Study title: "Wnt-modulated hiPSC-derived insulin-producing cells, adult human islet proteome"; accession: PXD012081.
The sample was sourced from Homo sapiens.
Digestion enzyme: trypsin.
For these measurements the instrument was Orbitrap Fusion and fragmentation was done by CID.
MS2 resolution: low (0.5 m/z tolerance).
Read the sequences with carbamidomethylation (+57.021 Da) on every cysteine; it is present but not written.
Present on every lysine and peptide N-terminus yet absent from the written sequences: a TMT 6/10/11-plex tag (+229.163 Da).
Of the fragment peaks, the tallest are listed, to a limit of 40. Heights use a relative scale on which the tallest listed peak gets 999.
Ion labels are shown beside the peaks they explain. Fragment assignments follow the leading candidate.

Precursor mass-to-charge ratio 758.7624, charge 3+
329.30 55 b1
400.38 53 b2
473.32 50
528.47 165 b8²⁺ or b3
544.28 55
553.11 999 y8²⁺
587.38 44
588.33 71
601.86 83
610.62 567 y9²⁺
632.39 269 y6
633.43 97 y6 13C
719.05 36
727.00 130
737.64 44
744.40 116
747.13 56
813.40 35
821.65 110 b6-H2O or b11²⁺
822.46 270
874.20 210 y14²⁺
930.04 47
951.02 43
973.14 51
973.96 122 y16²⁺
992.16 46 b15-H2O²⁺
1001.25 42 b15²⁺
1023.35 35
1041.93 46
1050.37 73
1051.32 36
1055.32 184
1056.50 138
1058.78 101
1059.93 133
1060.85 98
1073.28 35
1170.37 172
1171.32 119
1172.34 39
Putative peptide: VAQPTITDN[+0.9840]KDGTVTVR
Conf.: 0.95
Other contenders: -
Mods: deamidation on N9 | Monoisotopic mass: 2273.2633 Da | Precursor error: +0.9 ppm | Intensity explained: 54% | Backbone bonds with an ion: 7 of 16 | From protein: Filamin-A (FLNA, P21333) | Position in protein: 1815-1831 | Species: Homo sapiens | Neutral mass: 2273.265 Da